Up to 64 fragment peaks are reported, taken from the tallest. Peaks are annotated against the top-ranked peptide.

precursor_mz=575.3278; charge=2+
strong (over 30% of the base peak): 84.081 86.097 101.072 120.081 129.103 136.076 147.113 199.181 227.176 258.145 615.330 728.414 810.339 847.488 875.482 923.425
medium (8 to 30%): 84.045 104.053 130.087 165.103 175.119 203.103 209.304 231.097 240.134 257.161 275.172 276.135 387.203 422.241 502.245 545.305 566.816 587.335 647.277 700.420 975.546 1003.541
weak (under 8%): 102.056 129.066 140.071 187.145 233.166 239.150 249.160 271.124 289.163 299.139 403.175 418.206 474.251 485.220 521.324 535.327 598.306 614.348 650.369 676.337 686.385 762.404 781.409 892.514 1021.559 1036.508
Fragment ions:
147.113,y1 +K
275.172,y2 +Q
422.241,y3 +F
535.327,y4 +L
403.175,b3 +MRD
502.245,b4 +V
615.330,b5 +I
728.414,b6 +L
875.482,b7 +F
1003.541,b8 +Q
129.103,y1-H2O
130.087,y1-NH3
257.161,y2-H2O
258.145,y2-NH3
271.124,b2-NH3
485.220,b4-NH3
598.306,b5-NH3
474.251,a4
587.335,a5
700.420,a6
847.488,a7
975.546,a8
566.816,parent-NH3++
276.135,internal FQ
84.045,imm. Q-NH3
84.081,imm. K-NH3
86.097,imm. L/I
101.072,imm. Q
104.053,imm. M
120.081,imm. F
Top hit: MRDVILFQK
Estimated probability: 0.99
Next best: n/a
Chemical formula: C52H88N14O13S | Calculated monoisotopic mass: 1148.6376 Da | Mass error: +3.0 ppm | Intensity explained: 69% | Residues the ladder does not order: M1-D3
Probably co-isolated: LLIYNDENR (2+), giving y1 175.119, b2 227.176, y2 289.163, y3 418.206, y5 647.277, y6 810.339, y7 923.425, y8 1036.508

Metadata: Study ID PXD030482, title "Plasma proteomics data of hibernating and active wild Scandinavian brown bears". This one is from Ursus arctos arctos. Cleavage enzyme: trypsin. Instrument = Q Exactive HF; fragmentation = HCD.